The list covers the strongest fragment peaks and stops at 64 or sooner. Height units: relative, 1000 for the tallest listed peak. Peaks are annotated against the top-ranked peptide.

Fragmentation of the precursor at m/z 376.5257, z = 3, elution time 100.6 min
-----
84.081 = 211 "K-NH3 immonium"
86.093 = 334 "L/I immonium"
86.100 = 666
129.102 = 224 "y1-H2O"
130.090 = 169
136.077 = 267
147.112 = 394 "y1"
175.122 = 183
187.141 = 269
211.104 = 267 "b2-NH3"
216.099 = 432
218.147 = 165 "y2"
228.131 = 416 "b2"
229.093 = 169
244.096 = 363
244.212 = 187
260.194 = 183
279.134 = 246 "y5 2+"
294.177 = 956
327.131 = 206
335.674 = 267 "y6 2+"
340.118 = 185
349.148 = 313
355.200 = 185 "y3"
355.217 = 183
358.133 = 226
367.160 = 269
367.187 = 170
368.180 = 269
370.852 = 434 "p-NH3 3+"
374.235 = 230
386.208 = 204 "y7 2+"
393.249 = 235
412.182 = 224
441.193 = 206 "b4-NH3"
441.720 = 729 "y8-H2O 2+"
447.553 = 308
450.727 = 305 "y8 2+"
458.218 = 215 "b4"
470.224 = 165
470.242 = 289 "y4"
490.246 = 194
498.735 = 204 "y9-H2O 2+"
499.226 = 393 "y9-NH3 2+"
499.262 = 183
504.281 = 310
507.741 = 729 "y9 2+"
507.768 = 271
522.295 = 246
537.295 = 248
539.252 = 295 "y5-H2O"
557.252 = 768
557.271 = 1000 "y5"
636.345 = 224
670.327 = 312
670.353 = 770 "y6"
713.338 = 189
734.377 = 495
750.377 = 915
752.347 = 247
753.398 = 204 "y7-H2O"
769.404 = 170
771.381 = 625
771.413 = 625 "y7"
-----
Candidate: LNETLSDHAK (very strong, 99%)
PTMs: none | Calculated mass: 1126.5619 Da | Error: -5.8 ppm | Backbone bonds with an ion: 9 of 9 | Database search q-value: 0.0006 | Precursor neutral mass: 1126.555 Da | Residues whose order the peaks leave open: none

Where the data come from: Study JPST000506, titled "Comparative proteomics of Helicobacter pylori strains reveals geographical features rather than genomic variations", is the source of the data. Experimental condition: organism: Helicobacter pylori. Digested with trypsin.